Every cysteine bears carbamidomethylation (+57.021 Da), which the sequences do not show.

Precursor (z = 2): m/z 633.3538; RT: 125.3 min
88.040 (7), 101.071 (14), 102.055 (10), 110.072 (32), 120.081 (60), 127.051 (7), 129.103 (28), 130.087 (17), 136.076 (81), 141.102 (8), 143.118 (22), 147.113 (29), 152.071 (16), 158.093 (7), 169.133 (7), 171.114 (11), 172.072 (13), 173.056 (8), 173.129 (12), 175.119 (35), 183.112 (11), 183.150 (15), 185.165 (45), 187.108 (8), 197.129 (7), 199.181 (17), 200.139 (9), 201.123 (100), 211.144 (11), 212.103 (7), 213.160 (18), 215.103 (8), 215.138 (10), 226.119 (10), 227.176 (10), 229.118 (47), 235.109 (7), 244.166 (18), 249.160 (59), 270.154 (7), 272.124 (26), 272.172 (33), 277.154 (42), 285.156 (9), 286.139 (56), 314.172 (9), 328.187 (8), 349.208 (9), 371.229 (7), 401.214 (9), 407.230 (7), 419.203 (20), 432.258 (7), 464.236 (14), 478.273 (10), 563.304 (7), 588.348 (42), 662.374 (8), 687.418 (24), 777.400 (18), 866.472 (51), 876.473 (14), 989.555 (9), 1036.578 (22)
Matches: {"LYLVDVVDTTK": "99%"}
Modified residues: none
Calculated monoisotopic mass: 1264.6915 Da
Matched intensity: 28%
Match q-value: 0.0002
Precursor neutral mass: 1264.693 Da
Labelled peaks: 88.040 -> D immonium; 129.103 -> y1-H2O+; 130.087 -> y1-NH3+; 136.076 -> Y immonium; 147.113 -> y1+; 249.160 -> a2+; 277.154 -> b2+; 314.172 -> VDV internal; 328.187 -> LVD internal; 349.208 -> y3+; 464.236 -> y4+; 563.304 -> y5+; 662.374 -> y6+; 777.400 -> y7+; 876.473 -> y8+; 989.555 -> y9+

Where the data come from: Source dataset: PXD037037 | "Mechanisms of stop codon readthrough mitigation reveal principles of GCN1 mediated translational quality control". Species in the dataset: Caenorhabditis elegans and Homo sapiens. Digest: trypsin. Mass spectrometer: Q Exactive HF. Fragmentation method: HCD.